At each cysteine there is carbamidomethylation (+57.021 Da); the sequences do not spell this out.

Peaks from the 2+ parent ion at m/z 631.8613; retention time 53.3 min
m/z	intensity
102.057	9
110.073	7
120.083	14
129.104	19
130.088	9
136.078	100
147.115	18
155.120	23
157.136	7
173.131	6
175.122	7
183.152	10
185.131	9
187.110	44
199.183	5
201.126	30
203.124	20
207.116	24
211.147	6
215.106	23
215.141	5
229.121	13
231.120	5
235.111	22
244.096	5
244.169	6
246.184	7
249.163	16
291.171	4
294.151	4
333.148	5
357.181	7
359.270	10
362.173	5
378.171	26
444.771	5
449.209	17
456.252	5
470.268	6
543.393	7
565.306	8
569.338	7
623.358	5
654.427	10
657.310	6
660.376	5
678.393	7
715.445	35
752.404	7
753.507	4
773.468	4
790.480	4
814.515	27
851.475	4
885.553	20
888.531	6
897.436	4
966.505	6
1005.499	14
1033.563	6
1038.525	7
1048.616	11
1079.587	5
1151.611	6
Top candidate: DVYAVGDAILVK
ID confidence: confident
Modified residues: none | Formula: C58H95N13O18 | Theoretical neutral mass: 1261.6918 Da | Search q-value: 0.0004 | Source protein: FAD-dependent oxidoreductase (RAK27_05870, A0AAW9JRE2) | Protein positions: 274-285
Peak labels:
* 129.104 = y1-H2O
* 130.088 = y1-NH3
* 136.078 = Y immonium
* 147.115 = y1
* 187.110 = a2
* 207.116 = int(YA-CO)
* 215.106 = b2
* 235.111 = int(YA)
* 244.096 = int(GDA)
* 246.184 = y2
* 357.181 = int(GDAI)
* 359.270 = y3
* 378.171 = b3
* 449.209 = b4
* 543.393 = y5
* 715.445 = y7
* 814.515 = y8
* 885.553 = y9
* 1048.616 = y10
Looks chimeric with: LALDVEIATYR/2 at m/z 632.36, with y1 175.122, b2 185.131, y5 623.358, y6 752.404, y7 851.475, y8 966.505, y9 1079.587

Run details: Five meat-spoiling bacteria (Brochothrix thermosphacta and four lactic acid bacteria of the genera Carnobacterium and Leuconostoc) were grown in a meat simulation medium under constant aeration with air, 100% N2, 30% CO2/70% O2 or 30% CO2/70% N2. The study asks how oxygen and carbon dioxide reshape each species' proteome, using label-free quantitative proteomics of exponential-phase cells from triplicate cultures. Sample conditions: material: bacterial cells; medium: meat simulation medium; time: exponential growth phase. Proteolysis: trypsin. MS instrument: Q Exactive HF-X | fragmentation: HCD.